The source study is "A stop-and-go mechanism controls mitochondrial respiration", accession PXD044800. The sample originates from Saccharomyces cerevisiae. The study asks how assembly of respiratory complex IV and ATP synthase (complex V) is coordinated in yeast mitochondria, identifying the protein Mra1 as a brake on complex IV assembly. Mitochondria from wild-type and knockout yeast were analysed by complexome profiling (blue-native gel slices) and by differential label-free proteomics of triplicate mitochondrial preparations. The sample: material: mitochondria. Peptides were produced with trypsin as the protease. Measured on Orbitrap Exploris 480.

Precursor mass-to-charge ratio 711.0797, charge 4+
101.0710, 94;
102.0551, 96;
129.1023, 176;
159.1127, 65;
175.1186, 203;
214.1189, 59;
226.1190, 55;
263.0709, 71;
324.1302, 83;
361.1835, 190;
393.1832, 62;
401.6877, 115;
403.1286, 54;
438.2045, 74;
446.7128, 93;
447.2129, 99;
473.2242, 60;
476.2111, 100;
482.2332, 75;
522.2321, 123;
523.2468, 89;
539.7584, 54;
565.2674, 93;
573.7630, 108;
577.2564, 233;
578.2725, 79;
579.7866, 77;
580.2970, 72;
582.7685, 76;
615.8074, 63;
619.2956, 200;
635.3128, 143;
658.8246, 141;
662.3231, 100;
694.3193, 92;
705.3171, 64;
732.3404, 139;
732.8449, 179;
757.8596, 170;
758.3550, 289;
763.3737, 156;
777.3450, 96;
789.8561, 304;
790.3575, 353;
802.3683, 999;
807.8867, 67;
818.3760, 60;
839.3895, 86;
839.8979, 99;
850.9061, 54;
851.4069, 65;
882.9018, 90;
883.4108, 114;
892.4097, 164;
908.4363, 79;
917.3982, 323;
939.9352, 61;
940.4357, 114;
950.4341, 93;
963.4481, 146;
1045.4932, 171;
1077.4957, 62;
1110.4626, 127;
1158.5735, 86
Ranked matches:
  TPH[+57.0215]EIQEANSVDM[+15.9949]SALKDPQTDADR, probability 45%
  [+57.0215]-TPHEIQEANSVDM[+15.9949]SALKDPQTDADR, probability 25%
The fragments leave the site open.
Neutral mass: 2840.290 Da
What each peak is, taking the likeliest candidate: 101.0710 [imm. Q] | 102.0551 [imm. E] | 175.1186 [y1] | 226.1190 [internal-PQ] | 263.0709 [internal-DM[+15.9949]] | 324.1302 [internal-H[+57.0215]E] | 361.1835 [y3] | 393.1832 [b3] | 401.6877 [y7++] | 438.2045 [b7-NH3++] | 446.7128 [b7++] | 447.2129 [b7++ 13C] | 473.2242 [b8-H2O++] | 476.2111 [y4] | 482.2332 [b8++] | 522.2321 [b4] | 523.2468 [y9++] | 573.7630 [b10-H2O++] | 577.2564 [y5] | 579.7866 [y10++] | 582.7685 [b10++] | 635.3128 [b5] | 658.8246 [y12++] | 662.3231 [internal-PH[+57.0215]EIQ] | 705.3171 [y6] | 732.3404 [y13++] | 732.8449 [y13++ 13C] | 757.8596 [y14-CH4SO++] | 758.3550 [y14-CH4SO++ 13C] | 763.3737 [b6] | 789.8561 [y14++] | 790.3575 [y14++ 13C] | 802.3683 [y7] | 839.3895 [y15++] | 839.8979 [y15++ 13C] | 850.9061 [y16-CH4SO++] | 851.4069 [b23+++] | 882.9018 [y16++] | 883.4108 [y16++ 13C] | 892.4097 [b7] | 917.3982 [y8] | 939.9352 [y17++] | 940.4357 [y17++ 13C] | 963.4481 [b8] | 1045.4932 [y9] | 1077.4957 [b9] | 1158.5735 [y10]